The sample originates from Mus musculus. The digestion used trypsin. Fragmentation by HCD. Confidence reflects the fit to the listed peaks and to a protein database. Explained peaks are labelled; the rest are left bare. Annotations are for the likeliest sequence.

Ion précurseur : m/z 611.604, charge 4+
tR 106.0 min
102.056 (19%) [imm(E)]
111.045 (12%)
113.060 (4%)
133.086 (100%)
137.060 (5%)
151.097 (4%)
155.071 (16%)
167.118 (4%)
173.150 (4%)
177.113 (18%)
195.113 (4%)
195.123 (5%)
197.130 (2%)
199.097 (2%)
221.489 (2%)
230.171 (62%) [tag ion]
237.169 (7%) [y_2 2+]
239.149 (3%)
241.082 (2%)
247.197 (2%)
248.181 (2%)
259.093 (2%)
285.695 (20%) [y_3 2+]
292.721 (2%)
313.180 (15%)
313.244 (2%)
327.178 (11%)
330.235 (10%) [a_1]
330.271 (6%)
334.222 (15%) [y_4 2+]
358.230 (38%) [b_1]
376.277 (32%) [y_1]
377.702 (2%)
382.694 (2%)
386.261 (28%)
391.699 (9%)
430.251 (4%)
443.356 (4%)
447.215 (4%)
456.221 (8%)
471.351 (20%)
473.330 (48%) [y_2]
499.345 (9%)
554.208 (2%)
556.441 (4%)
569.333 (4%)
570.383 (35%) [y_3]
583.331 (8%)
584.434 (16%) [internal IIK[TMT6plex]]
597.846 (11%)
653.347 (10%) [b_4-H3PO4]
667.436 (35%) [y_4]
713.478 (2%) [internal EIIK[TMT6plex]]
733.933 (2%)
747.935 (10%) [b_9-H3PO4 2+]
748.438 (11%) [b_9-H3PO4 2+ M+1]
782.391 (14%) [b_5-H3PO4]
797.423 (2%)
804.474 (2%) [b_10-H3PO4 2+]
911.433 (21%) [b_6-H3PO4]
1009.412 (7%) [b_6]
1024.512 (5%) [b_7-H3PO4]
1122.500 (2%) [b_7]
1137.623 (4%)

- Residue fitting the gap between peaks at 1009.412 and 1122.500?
  The peaks are 113.088 apart, matching leucine or isoleucine (L/I) with residue mass 113.084.

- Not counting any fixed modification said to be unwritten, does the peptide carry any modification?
  Yes, report a TMT 6/10/11-plex tag on the N-terminus, phosphorylation on S3, a TMT 6/10/11-plex tag on K9 and a TMT 6/10/11-plex tag on K15.

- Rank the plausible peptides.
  {"[TMT6plex]-QPS[Phospho]EEEIIK[TMT6plex]LAPPPK[TMT6plex]": "almost certain, 99%"}

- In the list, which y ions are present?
  y1, y2, y3 and y4.

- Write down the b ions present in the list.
  b1, b6 and b7.

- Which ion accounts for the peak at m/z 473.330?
  m/z 473.330 is identified as y_2, representing the last 2 residues (PK), charge 1+.